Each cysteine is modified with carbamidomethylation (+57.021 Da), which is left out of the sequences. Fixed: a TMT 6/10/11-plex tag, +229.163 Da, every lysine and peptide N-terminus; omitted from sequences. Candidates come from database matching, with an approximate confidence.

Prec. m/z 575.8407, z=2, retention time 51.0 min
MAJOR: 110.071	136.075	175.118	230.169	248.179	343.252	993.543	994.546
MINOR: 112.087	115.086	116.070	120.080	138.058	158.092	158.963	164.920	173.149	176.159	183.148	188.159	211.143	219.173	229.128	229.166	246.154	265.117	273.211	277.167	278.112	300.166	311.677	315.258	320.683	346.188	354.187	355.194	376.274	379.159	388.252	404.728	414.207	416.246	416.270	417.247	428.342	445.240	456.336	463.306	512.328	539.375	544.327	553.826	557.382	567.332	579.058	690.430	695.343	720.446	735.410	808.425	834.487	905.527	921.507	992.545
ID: LLTYNAAR
Probability correct: 0.99
Mods: only the fixed ones | Theoretical neutral mass: 1149.6709 Da | Precursor mass error: -3.5 ppm | Share of listed intensity explained: 48% | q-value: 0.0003 | Residues whose order the peaks leave open: none
Peak identities:
230.169 → whole tag
175.118 → y1
343.252 → b1
136.075 → imm. Y
158.092 → y1-NH3
557.382 → b3
315.258 → a1
834.487 → b5
456.336 → b2
720.446 → b4
808.425 → y7
695.343 → y6
905.527 → b6
112.087 → imm. R-NH3
539.375 → b3-H2O
229.128 → y2-NH3
246.154 → y2
414.207 → y4-NH3
379.159 → internal-TYN
428.342 → a2
300.166 → y3-NH3

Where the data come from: Sample source (organism): Mus musculus. Sample details: material: CD4+ T cell blasts; extract: streptavidin affinity purification; mixed: p110δ-AviTag vs control pull-down, unstimulated vs TCR-stimulated. Digest: trypsin. Recorded with HCD fragmentation (instrument: Q Exactive Plus).